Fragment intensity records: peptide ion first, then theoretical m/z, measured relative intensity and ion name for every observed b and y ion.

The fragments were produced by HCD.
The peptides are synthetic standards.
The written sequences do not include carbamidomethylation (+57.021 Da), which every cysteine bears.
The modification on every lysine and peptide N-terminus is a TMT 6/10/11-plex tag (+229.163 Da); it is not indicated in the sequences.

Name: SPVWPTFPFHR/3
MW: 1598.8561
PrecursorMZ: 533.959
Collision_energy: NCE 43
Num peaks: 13
175.119 300 y1
278.653 70 y4^2
312.178 90 y2
317.202 519 b1
414.255 90 b2
459.246 110 y3
513.323 999 b3
556.299 490 y4
699.403 240 b4
703.367 180 y5
804.415 170 y6
897.503 10 b6
901.468 210 y7

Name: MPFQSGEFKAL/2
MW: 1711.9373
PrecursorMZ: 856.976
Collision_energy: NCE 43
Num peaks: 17
361.211 999 b1
458.263 87 b2
560.397 217 y3
605.332 119 b3
707.465 217 y4
733.390 119 b4
755.910 33 b9^2
820.422 54 b5
836.508 43 y5
877.444 33 b6
893.529 119 y6
980.561 152 y7
1006.487 87 b7
1108.620 65 y8
1153.555 33 b8
1255.688 43 y9
1352.741 141 y10

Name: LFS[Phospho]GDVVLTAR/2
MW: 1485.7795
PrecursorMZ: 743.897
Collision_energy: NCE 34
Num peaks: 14
175.119 490 y1
246.156 90 y2
343.254 999 b1
347.204 110 y3
415.740 40 y8^2
460.288 110 y4
490.323 170 b2
559.356 430 y5
658.425 579 y6
773.452 60 y7
829.369 100 b5
830.473 490 y8
928.438 100 b6
1027.506 80 b7

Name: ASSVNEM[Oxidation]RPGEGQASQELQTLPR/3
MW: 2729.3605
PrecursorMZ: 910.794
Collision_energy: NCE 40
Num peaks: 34
175.119 428 y1
272.172 856 y2
301.207 606 b1
385.256 285 y3
388.239 357 b2
475.271 714 b3
486.303 250 y4
560.785 71 b8^2
574.340 714 b4
614.362 250 y5
688.383 892 b5
702.343 71 b11^2
727.446 714 y6
794.883 107 b13^2
805.910 178 y15^2
817.425 999 b6
830.402 71 b14^2
856.489 250 y7
873.918 107 b15^2
883.961 321 y16^2
937.947 71 b16^2
957.479 107 y17^2
964.461 71 b7
984.547 250 y8
1002.468 214 b17^2
1059.010 71 b18^2
1071.579 464 y9
1123.039 36 b19^2
1142.616 535 y10
1270.675 143 y11
1327.696 678 y12
1456.739 71 y13
1513.760 143 y14
1610.813 856 y15

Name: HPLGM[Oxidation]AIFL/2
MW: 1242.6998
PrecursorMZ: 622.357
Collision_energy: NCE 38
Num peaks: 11
279.170 100 y2
317.697 300 b4^2
367.229 230 b1
391.215 999 b5^2
426.734 420 b6^2
464.282 10 b2
577.366 60 b3
634.387 60 b4
781.423 50 b5
852.460 90 b6
965.544 20 b7

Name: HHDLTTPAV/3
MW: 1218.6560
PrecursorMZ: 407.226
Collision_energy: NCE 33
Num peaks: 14
118.086 350 y1
189.123 10 y2
252.648 70 b2^2
286.176 40 y3
310.161 999 b3^2
366.703 509 b4^2
417.227 240 b5^2
467.751 170 b6^2
504.288 100 b2
516.277 10 b7^2
619.315 240 b3
732.399 100 b4
833.447 30 b5
934.494 30 b6

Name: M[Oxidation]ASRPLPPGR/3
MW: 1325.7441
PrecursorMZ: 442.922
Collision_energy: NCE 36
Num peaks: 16
175.119 659 y1
213.627 140 y4^2
232.140 30 y2
318.695 20 y6^2
329.193 210 y3
346.192 110 b4^2
377.206 50 b1
396.746 120 y7^2
426.246 969 y4
440.262 110 y8^2
448.243 50 b2
451.260 210 b6^2
475.780 659 y9^2
539.330 80 y5
576.823 50 b9^2
636.383 999 y6

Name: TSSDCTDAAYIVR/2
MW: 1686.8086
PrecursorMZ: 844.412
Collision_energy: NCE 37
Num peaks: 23
175.119 599 y1
274.187 80 y2
331.218 230 b1
387.271 70 y3
418.250 110 b2
505.282 60 b3
550.335 60 y4
620.309 450 b4
621.372 60 y5
692.409 999 y6
780.340 130 b5
807.436 70 y7
881.387 50 b6
908.484 60 y8
996.414 529 b7
1067.451 220 b8
1068.514 440 y9
1138.488 450 b9
1183.541 60 y10
1270.573 90 y11
1301.552 200 b10
1357.605 200 y12
1414.636 70 b11

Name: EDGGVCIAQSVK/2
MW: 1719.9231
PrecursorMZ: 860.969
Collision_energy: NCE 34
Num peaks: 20
359.213 270 b1
376.276 519 y1
474.240 999 b2
475.344 150 y2
531.261 80 b3
562.376 300 y3
588.283 120 b4
687.351 220 b5
690.435 150 y4
761.472 320 y5
847.382 270 b6
874.556 80 y6
960.466 170 b7
1031.503 160 b8
1034.587 170 y7
1159.562 110 b9
1246.594 90 b10
1247.698 549 y10
1345.662 70 b11
1362.725 90 y11

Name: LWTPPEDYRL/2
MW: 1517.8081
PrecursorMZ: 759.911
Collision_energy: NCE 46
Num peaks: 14
132.102 10 y1
288.203 80 y2
343.254 999 b1
348.172 20 y5^2
451.266 769 y3
529.334 420 b2
566.293 50 y4
630.381 280 b3
695.336 10 y5
792.389 40 y6
889.441 80 y7
990.489 10 y8
1068.556 20 b7
1176.568 20 y9

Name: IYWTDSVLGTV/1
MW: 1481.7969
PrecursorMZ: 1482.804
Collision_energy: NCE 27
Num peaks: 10
343.254 190 b1
506.318 320 b2
692.397 310 b3
793.445 170 b4
908.472 829 b5
995.504 410 b6
1094.572 939 b7
1207.656 999 b8
1264.677 390 b9
1365.725 370 b10

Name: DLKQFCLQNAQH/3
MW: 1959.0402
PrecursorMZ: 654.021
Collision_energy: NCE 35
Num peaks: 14
156.077 999 y1
284.135 30 y2
345.197 90 b1
355.172 40 y3
408.273 90 b3^2
469.215 20 y4
472.302 150 b4^2
545.837 130 b5^2
625.852 260 b6^2
682.394 140 b7^2
746.423 190 b8^2
803.445 210 b9^2
838.963 110 b10^2
902.993 50 b11^2

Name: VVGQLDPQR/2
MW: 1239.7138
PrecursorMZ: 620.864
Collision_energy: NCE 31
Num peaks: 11
175.119 60 y1
329.239 90 b1
400.230 999 y3
428.307 60 b2
485.328 10 b3
613.387 40 b4
726.471 30 b5
813.421 30 y7
841.498 869 b6
912.490 70 y8
1066.609 20 b8

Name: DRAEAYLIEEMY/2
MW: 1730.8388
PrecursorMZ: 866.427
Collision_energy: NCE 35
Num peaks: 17
182.081 200 y1
313.122 170 y2
345.197 60 b1
468.243 360 b6^2
501.298 30 b2
524.785 759 b7^2
581.327 569 b8^2
645.848 999 b9^2
701.378 110 b4
710.370 949 b10^2
772.415 60 b5
775.890 100 b11^2
935.478 190 b6
1048.562 360 b7
1161.646 110 b8
1290.689 130 b9
1419.732 140 b10